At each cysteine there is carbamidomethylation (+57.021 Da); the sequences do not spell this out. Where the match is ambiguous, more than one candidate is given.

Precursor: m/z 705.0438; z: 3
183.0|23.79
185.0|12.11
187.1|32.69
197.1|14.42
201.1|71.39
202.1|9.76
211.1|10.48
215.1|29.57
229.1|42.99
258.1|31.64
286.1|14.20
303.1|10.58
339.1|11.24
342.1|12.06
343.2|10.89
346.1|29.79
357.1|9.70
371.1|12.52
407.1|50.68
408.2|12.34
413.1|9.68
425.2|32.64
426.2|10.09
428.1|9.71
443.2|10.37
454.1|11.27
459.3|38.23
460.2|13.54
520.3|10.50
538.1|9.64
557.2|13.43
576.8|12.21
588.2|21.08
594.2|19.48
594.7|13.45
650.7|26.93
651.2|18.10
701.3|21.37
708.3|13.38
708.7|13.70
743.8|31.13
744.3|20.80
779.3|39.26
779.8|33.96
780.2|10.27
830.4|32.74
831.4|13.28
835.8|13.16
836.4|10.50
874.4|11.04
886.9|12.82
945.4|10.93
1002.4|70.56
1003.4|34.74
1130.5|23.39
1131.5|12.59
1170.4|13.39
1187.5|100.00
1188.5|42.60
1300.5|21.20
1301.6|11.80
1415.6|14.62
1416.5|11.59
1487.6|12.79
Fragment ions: 303.1 -> y2+; 459.3 -> y4+; 588.2 -> y5+; 701.3 -> y6+; 830.4 -> y7+; 945.4 -> y8+; 1002.4 -> y9+; 1130.5 -> y10+; 1187.5 -> y11+; 594.2 -> y11++; 1300.5 -> y12+; 650.7 -> y12++; 1415.6 -> y13+; 708.7 -> y13++; 743.8 -> y14++; 779.3 -> y15++; 835.8 -> y16++; 886.9 -> y17++; 229.1 -> b2+; 342.1 -> b3+; 443.2 -> b4+; 407.1 -> b8++; 286.1 -> y2-NH3+; 211.1 -> b2-H2O+; 425.2 -> b4-H2O+; 538.1 -> b5-H2O+; 201.1 -> a2+; 426.2 -> b4-H2O+ M+1; 460.2 -> y4+ M+1; 831.4 -> y7+ M+1; 1003.4 -> y9+ M+1; 1131.5 -> y10+ M+1; 1188.5 -> y11+ M+1; 1301.6 -> y12+ M+1; 1416.5 -> y13+ M+1
Rank 1: EVITLAADLGQGDELEGVRK
Confidence: 0.99
Formula: C90H153N25O33 | Calculated mass: 2112.1063 Da | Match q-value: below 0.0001 | Protein: Argininosuccinate synthase (argG, Q117P0) | Neutral mass: 2112.110 Da | Order taken from the database: E1-V2, G17-V18, R19-K20

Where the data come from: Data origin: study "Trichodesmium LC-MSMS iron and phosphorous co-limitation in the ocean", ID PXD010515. Derived from Trichodesmium erythraeum IMS101. Recorded for this sample: strain: IMS101. Proteolysis: trypsin. These spectra were measured on Orbitrap Fusion. Expect fragment mass errors of up to 0.5 m/z.